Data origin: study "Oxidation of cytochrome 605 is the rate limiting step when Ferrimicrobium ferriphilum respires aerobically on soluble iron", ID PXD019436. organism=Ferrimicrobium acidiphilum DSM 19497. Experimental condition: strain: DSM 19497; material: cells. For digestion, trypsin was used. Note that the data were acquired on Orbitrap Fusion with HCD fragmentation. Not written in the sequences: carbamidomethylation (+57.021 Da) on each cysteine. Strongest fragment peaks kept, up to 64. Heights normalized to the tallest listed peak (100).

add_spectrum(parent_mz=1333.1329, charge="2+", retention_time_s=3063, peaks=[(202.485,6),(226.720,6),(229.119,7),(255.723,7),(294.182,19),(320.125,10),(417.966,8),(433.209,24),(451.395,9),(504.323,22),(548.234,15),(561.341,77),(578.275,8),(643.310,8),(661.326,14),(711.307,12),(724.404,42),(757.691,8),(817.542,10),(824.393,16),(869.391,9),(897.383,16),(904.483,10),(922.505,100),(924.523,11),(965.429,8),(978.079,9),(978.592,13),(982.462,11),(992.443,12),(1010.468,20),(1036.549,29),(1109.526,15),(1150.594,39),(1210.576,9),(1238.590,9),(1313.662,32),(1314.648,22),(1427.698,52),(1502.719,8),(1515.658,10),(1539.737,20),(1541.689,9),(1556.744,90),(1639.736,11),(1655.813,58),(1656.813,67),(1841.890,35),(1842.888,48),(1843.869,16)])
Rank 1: IDLGFDYWVENYNNPTYGPLFK, 99%
Formula: C128H173N27O36 | Theoretical neutral mass: 2664.2537 Da | Precursor mass error: -0.9 ppm | Neutral mass: 2664.251 Da | Termini: one end was not made by the enzyme | Stretches of unproven order: I1-D2, L3-D6, P15-T16, P19-L20, F21-K22
Marked peaks: 294.182 = y2 | 504.323 = y4 | 561.341 = y5 | 724.404 = y6 | 922.505 = y8 | 1036.549 = y9 | 1150.594 = y10 | 1313.662 = y11 | 1427.698 = y12 | 1556.744 = y13 | 1655.813 = y14 | 1841.890 = y15 | 229.119 = b2 | 661.326 = b6 | 824.393 = b7 | 1010.468 = b8 | 1109.526 = b9 | 1238.590 = b10 | 1210.576 = y20-NH3^2 | 643.310 = b6-H2O | 320.125 = int. GFD | 433.209 = int. DLGF | 1656.813 = y14+i | 1842.888 = y15+i